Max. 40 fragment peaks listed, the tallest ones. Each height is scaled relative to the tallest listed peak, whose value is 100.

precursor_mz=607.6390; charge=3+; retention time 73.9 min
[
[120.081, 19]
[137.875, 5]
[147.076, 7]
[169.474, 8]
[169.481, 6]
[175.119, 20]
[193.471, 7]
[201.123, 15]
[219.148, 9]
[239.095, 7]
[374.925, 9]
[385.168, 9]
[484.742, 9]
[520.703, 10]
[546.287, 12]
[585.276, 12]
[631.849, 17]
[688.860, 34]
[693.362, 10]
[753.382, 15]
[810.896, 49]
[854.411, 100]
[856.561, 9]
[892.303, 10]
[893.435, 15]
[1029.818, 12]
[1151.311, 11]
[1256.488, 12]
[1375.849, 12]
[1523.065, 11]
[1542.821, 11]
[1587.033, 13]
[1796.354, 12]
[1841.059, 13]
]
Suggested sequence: LSDEDRLVEAFEIER
Match confidence: secure
Mods: none; Molecular formula: C78H125N21O29; Error: -0.0 ppm; Bond coverage: 8 of 14; Species: Candidatus Thiodictyon
Marked peaks:
[
[120.081, 19] imm F
[137.875, 5] ?
[147.076, 7] ?
[169.474, 8] ?
[169.481, 6] ?
[175.119, 20] y1
[193.471, 7] ?
[201.123, 15] b2
[219.148, 9] ?
[239.095, 7] ?
[374.925, 9] ?
[385.168, 9] ?
[484.742, 9] ?
[520.703, 10] ?
[546.287, 12] y4
[585.276, 12] ?
[631.849, 17] ?
[688.860, 34] y11^2
[693.362, 10] y5
[753.382, 15] y12^2
[810.896, 49] y13^2
[854.411, 100] y14^2
[856.561, 9] ?
[892.303, 10] ?
[893.435, 15] y7
[1029.818, 12] ?
[1151.311, 11] ?
[1256.488, 12] ?
[1375.849, 12] ?
[1523.065, 11] ?
[1542.821, 11] ?
[1587.033, 13] ?
[1796.354, 12] ?
[1841.059, 13] ?
]

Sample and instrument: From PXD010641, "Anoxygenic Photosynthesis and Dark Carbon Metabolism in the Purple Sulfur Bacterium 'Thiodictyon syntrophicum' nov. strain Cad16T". The sample comes from Candidatus Thiodictyon syntrophicum str. Cad16. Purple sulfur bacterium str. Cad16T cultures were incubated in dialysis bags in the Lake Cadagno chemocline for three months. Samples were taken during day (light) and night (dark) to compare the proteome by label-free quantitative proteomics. Sample conditions: strain: Cad16T; genome: GCA_002813775.1; material: cells from in situ dialysis bag culture; medium: autotrophic Pfennig's medium II; setting: Lake Cadagno chemocline, in situ. The digestion used trypsin. The mass spectrometer used was Q Exactive, with HCD as the fragmentation method.